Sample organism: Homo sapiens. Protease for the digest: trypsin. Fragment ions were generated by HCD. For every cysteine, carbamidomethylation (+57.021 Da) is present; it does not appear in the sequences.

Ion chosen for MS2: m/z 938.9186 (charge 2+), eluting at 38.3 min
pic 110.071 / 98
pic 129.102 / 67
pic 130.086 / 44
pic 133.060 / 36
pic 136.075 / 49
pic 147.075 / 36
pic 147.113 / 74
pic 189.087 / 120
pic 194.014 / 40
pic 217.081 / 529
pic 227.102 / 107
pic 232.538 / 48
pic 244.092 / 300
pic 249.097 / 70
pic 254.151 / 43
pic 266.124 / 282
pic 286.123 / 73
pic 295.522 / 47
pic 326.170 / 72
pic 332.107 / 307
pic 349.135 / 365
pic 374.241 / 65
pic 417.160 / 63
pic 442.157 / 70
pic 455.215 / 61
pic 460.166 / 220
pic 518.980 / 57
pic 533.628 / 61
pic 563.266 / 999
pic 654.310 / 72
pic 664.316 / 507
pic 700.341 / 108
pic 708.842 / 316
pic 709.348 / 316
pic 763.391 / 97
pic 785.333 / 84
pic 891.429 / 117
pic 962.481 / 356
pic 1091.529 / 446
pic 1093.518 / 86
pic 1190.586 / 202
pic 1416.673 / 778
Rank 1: SEDQPEVEAQVTPGMMK at M+1 [0.90]
Calculated monoisotopic mass: 1874.8390 Da
Matched intensity: 82%
Bond coverage: 11 of 16
Protein: Thioredoxin domain-containing protein 3 (NME8, Q8N427)
Position in protein: 252-268
Species: Homo sapiens
Stretches of unproven order: S1-E2, P5-E6, P13-M16
Peaks accounted for:
pic 110.071 / 98 (unassigned)
pic 129.102 / 67 (y1-H2O)
pic 130.086 / 44 (y1-NH3)
pic 133.060 / 36 (unassigned)
pic 136.075 / 49 (unassigned)
pic 147.075 / 36 (unassigned)
pic 147.113 / 74 (y1)
pic 189.087 / 120 (a2)
pic 194.014 / 40 (unassigned)
pic 217.081 / 529 (b2)
pic 227.102 / 107 (PE internal)
pic 232.538 / 48 (unassigned)
pic 244.092 / 300 (DQ internal)
pic 249.097 / 70 (unassigned)
pic 254.151 / 43 (unassigned)
pic 266.124 / 282 (unassigned)
pic 286.123 / 73 (PGM internal)
pic 295.522 / 47 (unassigned)
pic 326.170 / 72 (PEV internal)
pic 332.107 / 307 (b3)
pic 349.135 / 365 (unassigned)
pic 374.241 / 65 (unassigned)
pic 417.160 / 63 (PGMM internal)
pic 442.157 / 70 (b4-H2O)
pic 455.215 / 61 (PEVE internal)
pic 460.166 / 220 (b4)
pic 518.980 / 57 (unassigned)
pic 533.628 / 61 (unassigned)
pic 563.266 / 999 (y5)
pic 654.310 / 72 (PEVEAQ internal)
pic 664.316 / 507 (y6)
pic 700.341 / 108 (y13-NH3(2+))
pic 708.842 / 316 (y13(2+))
pic 709.348 / 316 (y13(2+) isotope)
pic 763.391 / 97 (y7)
pic 785.333 / 84 (b7)
pic 891.429 / 117 (y8)
pic 962.481 / 356 (y9)
pic 1091.529 / 446 (y10)
pic 1093.518 / 86 (unassigned)
pic 1190.586 / 202 (y11)
pic 1416.673 / 778 (y13)